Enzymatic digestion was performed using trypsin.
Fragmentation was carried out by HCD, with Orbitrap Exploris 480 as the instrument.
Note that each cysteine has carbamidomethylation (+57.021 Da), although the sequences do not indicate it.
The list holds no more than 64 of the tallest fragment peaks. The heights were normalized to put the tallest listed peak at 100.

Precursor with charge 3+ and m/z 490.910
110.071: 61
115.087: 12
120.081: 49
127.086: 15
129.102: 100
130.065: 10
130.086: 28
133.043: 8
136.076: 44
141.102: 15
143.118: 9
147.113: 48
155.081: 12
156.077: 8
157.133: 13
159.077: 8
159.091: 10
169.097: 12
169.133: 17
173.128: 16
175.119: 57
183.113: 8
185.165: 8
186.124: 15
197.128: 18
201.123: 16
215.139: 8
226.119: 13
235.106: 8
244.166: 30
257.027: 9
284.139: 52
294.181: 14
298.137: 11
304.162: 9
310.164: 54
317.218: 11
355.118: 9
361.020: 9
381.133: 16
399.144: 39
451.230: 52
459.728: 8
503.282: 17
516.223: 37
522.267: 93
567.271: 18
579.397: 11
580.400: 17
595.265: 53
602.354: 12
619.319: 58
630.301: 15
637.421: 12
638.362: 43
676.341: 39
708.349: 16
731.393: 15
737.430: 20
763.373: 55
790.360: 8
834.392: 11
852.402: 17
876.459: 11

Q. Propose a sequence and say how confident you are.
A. CTHPVLSGPAFER 99%

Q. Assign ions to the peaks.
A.
- 110.071: imm. H
- 120.081: imm. F
- 127.086: internal GP-CO
- 133.043: a1
- 141.102: internal PA-CO
- 155.081: internal GP
- 169.097: internal PA
- 169.133: internal PV-CO
- 173.128: internal LS-CO
- 175.119: y1
- 183.113: internal LS-H2O
- 197.128: internal PV
- 201.123: internal LS
- 226.119: y3++
- 298.137: b5++
- 304.162: y2
- 310.164: y5++
- 381.133: b3-H2O
- 399.144: b3
- 451.230: y3
- 522.267: y4
- 567.271: a5
- 595.265: b5
- 619.319: y5
- 676.341: y6
- 708.349: b6
- 763.373: y7
- 834.392: b8-H2O
- 852.402: b8
- 876.459: y8